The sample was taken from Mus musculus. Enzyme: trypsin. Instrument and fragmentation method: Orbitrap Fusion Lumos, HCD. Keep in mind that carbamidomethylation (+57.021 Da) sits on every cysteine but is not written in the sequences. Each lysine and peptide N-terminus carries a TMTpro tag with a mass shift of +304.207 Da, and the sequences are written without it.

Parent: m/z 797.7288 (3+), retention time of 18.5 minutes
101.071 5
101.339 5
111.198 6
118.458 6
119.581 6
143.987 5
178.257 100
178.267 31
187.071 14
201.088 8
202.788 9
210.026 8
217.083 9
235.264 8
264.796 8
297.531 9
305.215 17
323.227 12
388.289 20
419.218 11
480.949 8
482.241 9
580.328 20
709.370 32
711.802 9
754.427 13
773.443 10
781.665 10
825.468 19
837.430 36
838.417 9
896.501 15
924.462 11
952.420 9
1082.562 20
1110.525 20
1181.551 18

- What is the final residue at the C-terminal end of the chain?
  Serine, i.e. S.

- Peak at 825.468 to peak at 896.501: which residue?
  A residue mass of 71.037, that of alanine (A), matches the observed gap of 71.033.

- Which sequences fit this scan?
  SSTEQSGEAQGEAAKSES
Estimated probability: 0.99

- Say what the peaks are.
  immonium Q = 101.071 | y2-H2O = 217.083 | intact tag = 305.215 | b3 = 580.328 | b4 = 709.370 | y4 = 754.427 | y5 = 825.468 | b5 = 837.430 | y6 = 896.501 | b6 = 924.462 | y8 = 1082.562 | b8 = 1110.525